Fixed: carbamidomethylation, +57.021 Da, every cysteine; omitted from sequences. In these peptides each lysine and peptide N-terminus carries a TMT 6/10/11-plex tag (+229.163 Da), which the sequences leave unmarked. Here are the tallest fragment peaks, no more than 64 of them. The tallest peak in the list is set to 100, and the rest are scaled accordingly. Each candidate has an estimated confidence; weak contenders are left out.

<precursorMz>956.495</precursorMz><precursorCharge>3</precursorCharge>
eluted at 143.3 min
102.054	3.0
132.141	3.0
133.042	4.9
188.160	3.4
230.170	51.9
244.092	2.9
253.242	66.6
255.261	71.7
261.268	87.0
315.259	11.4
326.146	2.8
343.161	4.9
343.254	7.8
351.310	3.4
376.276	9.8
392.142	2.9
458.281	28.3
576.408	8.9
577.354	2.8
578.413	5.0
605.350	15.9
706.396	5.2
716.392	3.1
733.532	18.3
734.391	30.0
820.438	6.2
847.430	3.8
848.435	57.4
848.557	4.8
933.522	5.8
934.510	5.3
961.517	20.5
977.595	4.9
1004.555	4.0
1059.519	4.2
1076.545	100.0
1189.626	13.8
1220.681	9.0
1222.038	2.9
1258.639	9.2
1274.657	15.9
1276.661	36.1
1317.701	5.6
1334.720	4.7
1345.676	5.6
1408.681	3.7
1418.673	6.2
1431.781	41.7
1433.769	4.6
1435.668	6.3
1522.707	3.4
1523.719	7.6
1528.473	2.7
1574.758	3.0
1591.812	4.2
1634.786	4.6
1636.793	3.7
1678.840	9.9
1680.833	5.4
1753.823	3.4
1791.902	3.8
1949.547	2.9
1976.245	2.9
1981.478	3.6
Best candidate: IDFENIDISCPNNEEDKK (almost certain)
Modifications: only the fixed ones
Elemental formula: C115[13C]12H202N27[15N]3O42S
Monoisotopic mass: 2866.4627 Da
Explained intensity: 61%
Bond coverage: 16 of 17
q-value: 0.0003
Protein: SH3 domain-binding glutamic acid-rich protein (MGAL_10B067948, A0A8B6E8T3)
Location: 32-49
Organism: Mytilus galloprovincialis
Assigned peaks:
102.054	3.0 Imm-E
132.141	3.0 ?
133.042	4.9 Imm-C(cam)
188.160	3.4 ?
230.170	51.9 intact tag
244.092	2.9 int(EN)
253.242	66.6 ?
255.261	71.7 ?
261.268	87.0 ?
315.259	11.4 a1
326.146	2.8 int(PNN)
343.161	4.9 int(NID)
343.254	7.8 b1
351.310	3.4 ?
376.276	9.8 y1
392.142	2.9 int(DFE)
458.281	28.3 b2
576.408	8.9 ?
577.354	2.8 a3
578.413	5.0 ?
605.350	15.9 b3
706.396	5.2 a4
716.392	3.1 y8^2
733.532	18.3 y2
734.391	30.0 b4
820.438	6.2 a5
847.430	3.8 ?
848.435	57.4 b5
848.557	4.8 y3
933.522	5.8 a6
934.510	5.3 ?
961.517	20.5 b6
977.595	4.9 y4
1004.555	4.0 ?
1059.519	4.2 b7-NH3
1076.545	100.0 b7
1189.626	13.8 b8
1220.681	9.0 y6
1222.038	2.9 ?
1258.639	9.2 b9-H2O
1274.657	15.9 ?
1276.661	36.1 b9
1317.701	5.6 y7-NH3
1334.720	4.7 y7
1345.676	5.6 ?
1408.681	3.7 ?
1418.673	6.2 b10-H2O
1431.781	41.7 y8
1433.769	4.6 ?
1435.668	6.3 ?
1522.707	3.4 ?
1523.719	7.6 ?
1528.473	2.7 ?
1574.758	3.0 ?
1591.812	4.2 y9
1634.786	4.6 ?
1636.793	3.7 ?
1678.840	9.9 y10
1680.833	5.4 ?
1753.823	3.4 ?
1791.902	3.8 ?
1949.547	2.9 ?
1976.245	2.9 ?
1981.478	3.6 ?

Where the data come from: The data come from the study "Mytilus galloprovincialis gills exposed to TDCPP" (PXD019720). Sample species: Mytilus galloprovincialis. Sample details: run type: fraction series; material: gills; mixed conditions: control, solvent control (acetone) and TDCPP 10 µg/L at 7 and 28 days; extract: high pH reversed-phase peptide fraction; fraction: fraction 4. Enzyme used for proteolysis: trypsin. Instrument for these spectra: LTQ Orbitrap Elite.